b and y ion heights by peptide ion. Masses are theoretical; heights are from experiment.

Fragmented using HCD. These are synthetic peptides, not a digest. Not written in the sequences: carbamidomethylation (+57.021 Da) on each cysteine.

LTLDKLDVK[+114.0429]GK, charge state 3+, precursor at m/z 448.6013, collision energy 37
147.113 13 y1
204.134 47 y2
215.139 42 b2
446.272 100 y3
451.277 33 y7++
508.790 24 y8++
545.341 51 y4
565.332 10 y9++
599.346 2 b10++
615.856 10 y10++
660.367 77 y5
773.452 69 y6
799.456 1 b7
901.547 16 y7
1016.573 23 y8

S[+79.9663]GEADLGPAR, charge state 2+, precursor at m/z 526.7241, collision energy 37
175.119 19 y1
225.027 7 b2
246.156 1 y2
343.209 19 y3
354.070 21 b3
400.230 76 y4
513.314 98 y5
628.341 50 y6
699.378 100 y7
828.421 4 y8
885.442 5 y9

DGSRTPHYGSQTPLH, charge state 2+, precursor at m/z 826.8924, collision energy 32
156.077 100 y1
269.161 8 y2
366.214 50 y3
376.178 2 b7++
416.189 7 b4
467.261 8 y4
486.220 3 b9++
517.237 8 b5
529.736 1 b10++
593.765 9 b11++
614.289 2 b6
644.289 10 b12++
682.352 2 y6
692.816 6 b13++
739.373 7 y7
740.868 2 y13++
749.358 10 b14++
751.348 12 b7
769.379 22 y14++
902.437 5 y8
914.411 6 b8
971.433 3 b9
1039.496 2 y9
1058.465 2 b10
1136.548 5 y10
1186.524 4 b11
1287.571 8 b12
1497.708 3 b14

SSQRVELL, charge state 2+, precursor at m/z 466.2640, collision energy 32
132.102 27 y1
175.071 7 b2
230.119 3 b4++
245.186 14 y2
279.653 1 b5++
344.175 5 b6++
459.231 13 b4
629.398 6 y5
687.342 100 b6
757.457 18 y6
800.426 30 b7
844.489 3 y7

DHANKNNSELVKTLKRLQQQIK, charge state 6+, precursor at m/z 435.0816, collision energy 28
147.113 20 y1
253.093 40 b2
260.197 11 y2
324.130 13 b3
340.659 5 b6++
375.176 5 b10+++
385.584 3 y9+++
388.255 4 y3
397.681 30 b7++
438.173 14 b4
441.197 26 b8++
457.283 7 y7++
461.965 39 y11+++
494.987 66 y12+++
505.718 27 b9++
521.330 13 y8++
532.682 100 y13+++
562.260 8 b10++
566.268 8 b5
575.696 22 y14+++
577.872 8 y9++
604.707 9 y15+++
628.396 41 y10++
692.443 31 y11++
741.978 9 y12++

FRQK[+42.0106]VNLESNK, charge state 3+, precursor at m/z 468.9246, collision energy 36
147.113 80 y1
261.156 30 y2
301.674 36 b4++
304.177 15 b2
348.188 66 y3
432.235 28 b3
477.230 43 y4
487.269 21 y8++
590.314 41 y5
602.341 100 b4
701.409 29 b5
704.357 31 y6
815.452 40 b6

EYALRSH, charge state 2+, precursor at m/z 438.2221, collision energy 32
156.077 25 y1
243.109 11 y2
256.651 6 y4++
292.169 13 y5++
293.113 7 b2
373.701 14 y6++
399.210 19 y3
512.294 36 y4
583.331 100 y5
720.367 5 b6
746.394 13 y6

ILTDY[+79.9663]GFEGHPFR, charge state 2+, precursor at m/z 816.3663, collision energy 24
175.119 8 y1
227.175 17 b2
322.187 1 y2
328.223 6 b3
419.240 45 y3
443.250 5 b4
556.299 6 y4
595.245 10 y9++
613.320 19 y5
652.758 11 y10++
686.280 5 b5
703.282 100 y11++
742.363 12 y6
759.824 28 y12++
889.432 1 y7
890.370 4 b7
946.453 14 y8
1019.412 4 b8
1076.434 2 b9
1189.483 11 y9
1213.493 24 b10
1304.510 12 y10
1405.557 23 y11
1457.614 2 b12

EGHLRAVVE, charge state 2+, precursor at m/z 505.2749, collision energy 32
148.060 66 y1
187.071 1 b2
247.129 60 y2
297.161 8 b5++
324.130 30 b3
332.680 45 b6++
382.214 100 b7++
412.243 72 y7++
417.234 1 y4
431.748 44 b8++
437.214 4 b4
440.754 18 y8++
573.336 29 y5
593.315 7 b5
664.353 21 b6
686.420 48 y6
763.421 62 b7
823.478 7 y7
862.489 19 b8
880.500 3 y8

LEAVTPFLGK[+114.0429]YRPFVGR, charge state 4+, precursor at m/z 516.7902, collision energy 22
243.134 43 b2
288.169 1 y5++
314.171 7 b3
398.556 5 y9+++
413.239 5 b4
436.250 16 y10+++
447.751 5 y7++
485.274 2 y11+++
497.277 2 b12+++
514.287 10 b5
517.625 79 y12+++
551.307 52 y13+++
568.820 6 y8++
575.330 4 y5
584.330 5 y14+++
597.331 100 y9++
608.009 50 y15+++
611.340 9 b6
651.023 10 y16+++
653.873 49 y10++
727.407 15 y11++
758.408 20 b7
775.933 68 y12++
826.457 23 y13++
875.991 1 y14++